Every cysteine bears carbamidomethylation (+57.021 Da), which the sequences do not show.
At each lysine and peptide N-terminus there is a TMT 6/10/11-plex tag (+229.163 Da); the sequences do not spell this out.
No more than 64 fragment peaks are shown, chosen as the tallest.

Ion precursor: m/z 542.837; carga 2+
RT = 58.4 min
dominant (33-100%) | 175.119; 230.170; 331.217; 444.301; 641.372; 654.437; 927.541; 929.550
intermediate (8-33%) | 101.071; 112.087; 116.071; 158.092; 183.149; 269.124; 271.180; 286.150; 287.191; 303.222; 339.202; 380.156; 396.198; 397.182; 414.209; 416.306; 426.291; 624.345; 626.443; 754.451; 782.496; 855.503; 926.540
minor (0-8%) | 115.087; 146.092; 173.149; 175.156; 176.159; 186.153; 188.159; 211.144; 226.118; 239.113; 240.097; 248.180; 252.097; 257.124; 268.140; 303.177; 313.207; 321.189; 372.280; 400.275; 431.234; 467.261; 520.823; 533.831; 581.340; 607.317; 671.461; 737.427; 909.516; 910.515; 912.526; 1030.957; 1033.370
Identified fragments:
* 175.119 = y(1) +R
* 303.177 = y(2) +Q
* 431.234 = y(3) +Q
* 641.372 = y(5) +PI
* 321.189 = y(5)^2
* 754.451 = y(6) +I
* 331.217 = b(1) +T
* 444.301 = b(2) +I
* 654.437 = b(4) +PI
* 782.496 = b(5) +Q
* 158.092 = y(1)-NH3
* 286.150 = y(2)-NH3
* 414.209 = y(3)-NH3
* 624.345 = y(5)-NH3
* 737.427 = y(6)-NH3
* 426.291 = b(2)-H2O
* 303.222 = a(1)
* 416.306 = a(2)
* 626.443 = a(4)
* 533.831 = p-H2O^2
* 183.149 = int. IP-CO
* 211.144 = int. IP
* 257.124 = int. QQ
* 339.202 = int. PIQ
* 467.261 = int. PIQQ
* 101.071 = Imm-Q
* 112.087 = Imm-R-NH3
* 230.170 = whole tag
Peptide call: TIPIQQR [probable]
Modified residues: only the fixed ones
Intensity explained: 66%
Cleavages seen: 5 of 6
From protein: Utrophin (Utrn, E9Q6R7)
Residues: 1848-1854
Measured neutral mass: 1083.659 Da
Order not shown by the fragments: P3-I4

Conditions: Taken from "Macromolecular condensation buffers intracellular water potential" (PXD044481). Taxon: Mus musculus. Digestion enzyme: trypsin. The fragmentation method was HCD, and the measurements were made on Q Exactive.